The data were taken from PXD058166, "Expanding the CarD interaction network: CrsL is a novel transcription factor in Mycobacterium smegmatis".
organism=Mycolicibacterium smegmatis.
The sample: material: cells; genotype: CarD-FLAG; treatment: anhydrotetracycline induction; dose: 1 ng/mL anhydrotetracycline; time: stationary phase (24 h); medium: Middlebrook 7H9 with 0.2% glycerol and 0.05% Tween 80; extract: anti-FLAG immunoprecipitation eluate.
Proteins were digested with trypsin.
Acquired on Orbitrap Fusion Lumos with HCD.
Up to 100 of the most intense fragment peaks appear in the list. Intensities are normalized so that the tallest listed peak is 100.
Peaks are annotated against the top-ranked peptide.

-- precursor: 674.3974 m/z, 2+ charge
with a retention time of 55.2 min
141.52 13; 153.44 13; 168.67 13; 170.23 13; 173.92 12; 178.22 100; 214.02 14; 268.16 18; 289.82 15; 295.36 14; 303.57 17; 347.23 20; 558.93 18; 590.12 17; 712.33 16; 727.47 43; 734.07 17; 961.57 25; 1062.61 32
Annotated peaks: 347.23 y3; 727.47 y7; 961.57 y9; 1062.61 y10; 268.16 b3-H2O
Best hit: ATITSFGPILLSK [highly likely]
Modified residues: none; Precursor mass error: -0.5 ppm; Order not shown by the fragments: A1-I3, S5-F6, G7-L10, L11-K13